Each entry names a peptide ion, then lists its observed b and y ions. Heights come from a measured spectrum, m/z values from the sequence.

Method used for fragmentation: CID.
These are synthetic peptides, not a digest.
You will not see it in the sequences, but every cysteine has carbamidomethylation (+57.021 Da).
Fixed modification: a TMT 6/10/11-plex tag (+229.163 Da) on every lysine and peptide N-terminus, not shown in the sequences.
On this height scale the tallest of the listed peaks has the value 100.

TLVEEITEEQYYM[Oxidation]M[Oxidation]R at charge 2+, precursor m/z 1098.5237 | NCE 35
<pre>
1) 444.302|25 <b2>
2) 543.370|50 <b3>
3) 672.413|50 <b4>
4) 795.316|25 <y5>
5) 801.456|100 <b5>
6) 914.540|100 <b6>
7) 923.375|50 <y6>
8) 1015.587|50 <b7>
9) 1052.418|50 <y7>
10) 1144.630|50 <b8>
11) 1181.460|25 <y8>
12) 1273.672|75 <b9>
13) 1282.508|75 <y9>
14) 1395.592|25 <y10>
15) 1401.731|50 <b10>
16) 1524.635|25 <y11>
17) 1564.794|50 <b11>
18) 1653.677|50 <y12>
19) 1727.858|25 <b12>
</pre>

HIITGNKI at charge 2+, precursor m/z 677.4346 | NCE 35
<pre>
1) 367.229|60 <b1>
2) 480.313|66 <b2>
3) 489.360|8 <y2>
4) 494.324|1 <y7 2+>
5) 593.397|47 <b3>
6) 603.403|10 <y3>
7) 611.887|36 <b7 2+>
8) 660.424|45 <y4>
9) 694.445|20 <b4>
10) 751.466|7 <b5>
11) 761.472|69 <y5>
12) 865.509|6 <b6>
13) 874.556|100 <y6>
14) 987.640|72 <y7>
</pre>

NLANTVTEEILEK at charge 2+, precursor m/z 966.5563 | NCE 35
<pre>
1) 344.213|32 <b1>
2) 376.276|50 <y1>
3) 457.297|31 <b2>
4) 505.318|35 <y2>
5) 528.334|40 <b3>
6) 545.813|2 <y7 2+>
7) 618.402|50 <y3>
8) 642.377|43 <b4>
9) 731.486|38 <y4>
10) 738.411|1 <y11 2+>
11) 743.425|44 <b5>
12) 842.493|62 <b6>
13) 860.529|45 <y5>
14) 943.541|35 <b7>
15) 989.572|24 <y6>
16) 1072.584|38 <b8>
17) 1090.619|100 <y7>
18) 1189.688|44 <y8>
19) 1201.626|59 <b9>
20) 1290.735|45 <y9>
21) 1314.710|47 <b10>
22) 1404.778|54 <y10>
23) 1427.794|31 <b11>
24) 1475.815|52 <y11>
25) 1556.837|46 <b12>
26) 1588.900|20 <y12>
</pre>

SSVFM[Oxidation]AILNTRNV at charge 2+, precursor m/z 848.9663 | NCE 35
<pre>
1) 317.202|14 <b1>
2) 388.230|10 <y3>
3) 404.234|24 <b2>
4) 450.767|5 <y8 2+>
5) 489.278|19 <y4>
6) 503.303|57 <b3>
7) 597.819|5 <y10 2+>
8) 603.321|43 <y5>
9) 647.353|5 <y11 2+>
10) 650.371|38 <b4>
11) 690.869|10 <y12 2+>
12) 716.405|90 <y6>
13) 733.405|90 <b11 2+>
14) 790.427|100 <b12 2+>
15) 797.406|29 <b5>
16) 829.489|29 <y7>
17) 868.444|24 <b6>
18) 900.526|33 <y8>
19) 981.528|48 <b7>
20) 1047.562|10 <y9>
21) 1094.612|38 <b8>
22) 1194.630|33 <y10>
23) 1208.655|14 <b9>
24) 1293.698|10 <y11>
25) 1309.702|5 <b10>
26) 1380.730|10 <y12>
</pre>

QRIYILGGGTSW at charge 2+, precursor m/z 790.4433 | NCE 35
<pre>
1) 292.129|12 <y2>
2) 358.229|6 <b1>
3) 393.177|2 <y3>
4) 507.220|1 <y5>
5) 508.826|14 <b6 2+>
6) 514.330|12 <b2>
7) 537.337|12 <b7 2+>
8) 564.241|8 <y6>
9) 565.848|15 <b8 2+>
10) 594.359|30 <b9 2+>
11) 611.833|1 <y11 2+>
12) 627.414|10 <b3>
13) 644.882|47 <b10 2+>
14) 677.325|12 <y7>
15) 688.398|100 <b11 2+>
16) 903.561|38 <b5>
17) 953.473|2 <y9>
18) 1016.645|46 <b6>
19) 1066.557|1 <y10>
20) 1073.667|14 <b7>
21) 1130.688|10 <b8>
22) 1187.710|13 <b9>
23) 1222.658|8 <y11>
24) 1288.757|13 <b10>
25) 1375.790|6 <b11>
</pre>

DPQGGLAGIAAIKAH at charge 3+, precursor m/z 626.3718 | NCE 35
<pre>
1) 227.114|5 <y2>
2) 292.690|4 <y3 2+>
3) 345.197|10 <b1>
4) 349.232|5 <y4 2+>
5) 384.750|8 <y5 2+>
6) 420.269|11 <y6 2+>
7) 476.811|4 <y7 2+>
8) 505.321|10 <y8 2+>
9) 540.840|9 <y9 2+>
10) 570.308|4 <b3>
11) 584.372|29 <y3>
12) 597.382|2 <y10 2+>
13) 654.404|2 <y12 2+>
14) 684.351|37 <b5>
15) 697.456|25 <y4>
16) 766.959|23 <y14 2+>
17) 768.493|40 <y5>
18) 797.435|17 <b6>
19) 826.001|73 <b13 2+>
20) 839.530|39 <y6>
21) 861.519|100 <b14 2+>
22) 868.473|15 <b7>
23) 925.494|52 <b8>
24) 952.614|2 <y7>
25) 1009.636|9 <y8>
26) 1038.578|10 <b9>
27) 1080.673|2 <y9>
28) 1109.615|5 <b10>
29) 1180.652|5 <b11>
30) 1293.736|2 <b12>
</pre>

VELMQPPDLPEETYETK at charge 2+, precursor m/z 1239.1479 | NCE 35
<pre>
1) 376.276|1 <y1>
2) 458.281|20 <b2>
3) 477.323|5 <y2>
4) 571.365|24 <b3>
5) 606.366|3 <y3>
6) 702.406|32 <b4>
7) 769.429|4 <y4>
8) 824.419|6 <y12 2+>
9) 830.464|94 <b5>
10) 870.477|7 <y5>
11) 927.517|4 <b6>
12) 999.520|6 <y6>
13) 1128.562|2 <y7>
14) 1139.597|28 <b8>
15) 1252.681|5 <b9>
16) 1338.699|42 <y9>
17) 1453.726|12 <y10>
18) 1478.776|2 <b11>
19) 1550.779|12 <y11>
20) 1607.819|1 <b12>
21) 1647.832|100 <y12>
22) 1775.890|2 <y13>
23) 1871.930|1 <b14>
24) 1906.931|4 <y14>
</pre>

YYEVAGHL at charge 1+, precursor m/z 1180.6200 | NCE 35
<pre>
1) 393.234|8 <b1>
2) 397.219|1 <y4>
3) 496.288|2 <y5>
4) 556.297|15 <b2>
5) 625.330|2 <y6>
6) 685.339|88 <b3>
7) 784.408|80 <b4>
8) 788.394|12 <y7>
9) 855.445|88 <b5>
10) 912.466|91 <b6>
11) 1049.525|100 <b7>
</pre>

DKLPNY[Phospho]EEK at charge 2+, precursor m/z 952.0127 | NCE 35
<pre>
1) 345.197|7 <b1>
2) 376.276|10 <y1>
3) 505.318|9 <y2>
4) 634.361|3 <y3>
5) 699.857|1 <b7 2+>
6) 702.455|25 <b2>
7) 764.378|2 <b8 2+>
8) 779.918|56 <y8 2+>
9) 815.539|50 <b3>
10) 877.391|5 <y4>
11) 912.592|100 <b4>
12) 991.434|4 <y5>
13) 1026.635|3 <b5>
14) 1088.486|59 <y6>
15) 1201.570|18 <y7>
16) 1269.664|2 <b6>
17) 1398.707|5 <b7>
18) 1527.750|7 <b8>
19) 1558.828|11 <y8>
</pre>

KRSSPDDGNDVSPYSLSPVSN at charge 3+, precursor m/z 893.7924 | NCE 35
<pre>
1) 416.214|12 <y4>
2) 503.246|6 <y5>
3) 565.340|8 <b6 2+>
4) 622.854|43 <b7 2+>
5) 703.362|2 <y7>
6) 708.386|2 <b9 2+>
7) 743.529|3 <b2>
8) 765.899|29 <b10 2+>
9) 815.433|25 <b11 2+>
10) 858.949|35 <b12 2+>
11) 866.425|1 <y8>
12) 963.478|10 <y9>
13) 989.008|21 <b14 2+>
14) 1032.524|10 <b15 2+>
15) 1050.510|6 <y10>
16) 1089.066|48 <b16 2+>
17) 1129.673|2 <b6>
18) 1132.582|100 <b17 2+>
19) 1149.579|3 <y11>
20) 1230.642|20 <b19 2+>
21) 1244.700|5 <b7>
22) 1264.606|1 <y12>
23) 1274.158|3 <b20 2+>
24) 1435.670|5 <y14>
</pre>